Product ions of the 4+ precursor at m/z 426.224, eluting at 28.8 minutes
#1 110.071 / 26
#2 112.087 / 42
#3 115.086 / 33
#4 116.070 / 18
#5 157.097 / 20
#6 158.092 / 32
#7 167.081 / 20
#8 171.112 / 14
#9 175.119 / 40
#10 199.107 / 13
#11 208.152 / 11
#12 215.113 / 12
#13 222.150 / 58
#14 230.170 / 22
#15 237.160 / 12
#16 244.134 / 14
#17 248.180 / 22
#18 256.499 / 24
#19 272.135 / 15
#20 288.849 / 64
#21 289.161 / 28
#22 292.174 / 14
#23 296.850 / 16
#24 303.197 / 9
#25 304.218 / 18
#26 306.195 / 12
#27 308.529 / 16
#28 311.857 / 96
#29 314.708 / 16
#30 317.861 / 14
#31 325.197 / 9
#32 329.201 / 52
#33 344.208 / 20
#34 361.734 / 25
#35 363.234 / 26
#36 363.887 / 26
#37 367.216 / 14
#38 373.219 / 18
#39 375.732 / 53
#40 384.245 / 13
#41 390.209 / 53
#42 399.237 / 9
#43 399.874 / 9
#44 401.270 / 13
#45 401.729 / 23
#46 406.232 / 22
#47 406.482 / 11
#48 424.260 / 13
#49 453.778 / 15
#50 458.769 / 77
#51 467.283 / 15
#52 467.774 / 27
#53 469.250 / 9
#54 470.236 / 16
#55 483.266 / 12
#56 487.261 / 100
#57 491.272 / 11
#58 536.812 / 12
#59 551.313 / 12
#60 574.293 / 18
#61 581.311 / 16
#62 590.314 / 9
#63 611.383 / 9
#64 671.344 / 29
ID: [TMT6plex]-GRPARPS[Phospho]PSPTGGR
Confidence: high
Modified residues: a TMT 6/10/11-plex tag on the N-terminus and phosphorylation on S7; Molecular formula: C65[13C]4H118N24[15N]O23P; Explained intensity: 50%; Backbone bonds with an ion: 10 of 13; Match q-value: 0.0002
Identified fragments:
487.261	y5
288.849	b6+++
222.150	b2++
375.732	b5-NH3++
390.209	y4
112.087	imm. R-NH3
175.119	y1
158.092	y1-NH3
671.344	y7
289.161	y3
256.499	b5+++
401.729	precursor-H3PO4++++
230.170	cleaved tag
574.293	y6
470.236	y5-NH3
581.311	y12-H3PO4++
467.283	b7-H3PO4++
272.135	y3-NH3
171.112	PT-CO internal
244.134	y5++
424.260	b6-NH3++
199.107	PT internal
384.245	b5++
306.195	b4++
215.113	y2-NH3
469.250	y5-H2O
611.383	b4
325.197	RPA internal

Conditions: The material is from Homo sapiens. Sample conditions: material: biliary tract cancer cells; strain: KKU-100; time: 30 min; extract: Fe(III)-IMAC phosphopeptide enrichment. Proteolysis: trypsin. Spectra from Q Exactive.